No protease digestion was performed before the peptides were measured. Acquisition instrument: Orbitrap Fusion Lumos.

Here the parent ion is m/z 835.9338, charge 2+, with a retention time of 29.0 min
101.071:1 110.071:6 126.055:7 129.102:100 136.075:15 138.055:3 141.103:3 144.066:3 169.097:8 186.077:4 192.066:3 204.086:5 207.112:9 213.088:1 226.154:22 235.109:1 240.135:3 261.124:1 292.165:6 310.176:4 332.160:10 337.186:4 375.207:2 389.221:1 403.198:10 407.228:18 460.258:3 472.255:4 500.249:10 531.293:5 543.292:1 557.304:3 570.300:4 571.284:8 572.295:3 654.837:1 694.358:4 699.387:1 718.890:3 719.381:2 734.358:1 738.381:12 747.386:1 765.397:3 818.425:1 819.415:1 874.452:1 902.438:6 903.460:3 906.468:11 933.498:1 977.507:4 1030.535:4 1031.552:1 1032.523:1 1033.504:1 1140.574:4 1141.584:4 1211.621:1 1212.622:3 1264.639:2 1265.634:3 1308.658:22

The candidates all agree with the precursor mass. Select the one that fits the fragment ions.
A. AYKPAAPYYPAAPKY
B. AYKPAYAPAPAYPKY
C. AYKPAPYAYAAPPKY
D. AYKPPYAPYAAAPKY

Select B (AYKPAYAPAPAYPKY). For the b and y ions, the match counts are 12 for A, 19 for B, 11 for C and 10 for D.

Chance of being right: 99%
Annotation: 136.08 is imm Y, 207.11 is a(2), 235.11 is b(2), 240.14 is internal APA, 292.17 is y(2)-H2O, 310.18 is y(2), 332.16 is internal PAY, 337.19 is internal APAP, 389.22 is y(3)-H2O, 403.20 is internal PAYA, 407.23 is y(3), 460.26 is b(4), 500.25 is internal PAYAP, 531.29 is b(5), 570.30 is y(4), 654.84 is y(12)^2+, 694.36 is b(6), 718.89 is y(13)^2+, 738.38 is y(6), 747.39 is b(7)-H2O, 765.40 is b(7), 906.47 is y(8), 933.50 is b(9), 977.51 is y(9), 1030.54 is b(10), 1140.57 is y(10), 1141.58 is y(10) 13C, 1211.62 is y(11), 1264.64 is b(12), 1265.63 is b(12) 13C, 1308.66 is y(12)